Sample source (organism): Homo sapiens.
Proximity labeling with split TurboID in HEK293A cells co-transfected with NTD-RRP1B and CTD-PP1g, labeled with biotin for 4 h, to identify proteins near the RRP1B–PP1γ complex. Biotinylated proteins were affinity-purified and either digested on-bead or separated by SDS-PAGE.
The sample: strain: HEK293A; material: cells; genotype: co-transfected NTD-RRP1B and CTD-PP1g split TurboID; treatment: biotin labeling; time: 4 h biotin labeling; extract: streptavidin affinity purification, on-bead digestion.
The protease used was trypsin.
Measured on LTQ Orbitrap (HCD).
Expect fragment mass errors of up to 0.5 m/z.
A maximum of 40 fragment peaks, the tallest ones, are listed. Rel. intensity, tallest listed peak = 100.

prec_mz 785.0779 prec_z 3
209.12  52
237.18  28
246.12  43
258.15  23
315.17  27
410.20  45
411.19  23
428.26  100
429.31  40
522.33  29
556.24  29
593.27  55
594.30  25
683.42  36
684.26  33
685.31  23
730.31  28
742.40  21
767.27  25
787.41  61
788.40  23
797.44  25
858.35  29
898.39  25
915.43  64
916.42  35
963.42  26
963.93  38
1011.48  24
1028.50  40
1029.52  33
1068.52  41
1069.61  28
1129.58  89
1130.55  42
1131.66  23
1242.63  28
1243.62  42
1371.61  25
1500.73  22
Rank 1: GEKIPLSQEEITLQGHAFEAR [99%]
Chemical formula: C103H165N29O34
Backbone bonds with an ion: 14 of 20
Source protein: Methylcrotonoyl-CoA carboxylase subunit alpha, mitochondrial (MCCC1, Q96RQ3)
Residues: 365-385
Organism: Homo sapiens
Specificity: one end was not made by the enzyme
Order not shown by the fragments: G1-K3, P5-L6, S7-Q8, F18-E19, A20-R21
Peak identities: y(2)+ 246.12; b(3)+ 315.17; b(4)-H2O+ 410.20; b(4)+ 428.26; b(4)+ 13C 429.31; y(4)+ 522.33; b(10)++ or y(10)-H2O++ 556.24; y(5)+ 593.27; y(5)+ 13C 594.30; y(6)+ 730.31; y(7)+ 787.41; y(7)+ 13C 788.40; y(15)++ 858.35; y(8)-NH3+ 898.39; y(8)+ 915.43; y(17)++ 963.93; y(9)+ 1028.50; y(9)+ 13C 1029.52; y(10)+ 1129.58; y(10)+ 13C 1130.55; y(11)+ 1242.63; y(12)+ 1371.61; y(13)+ 1500.73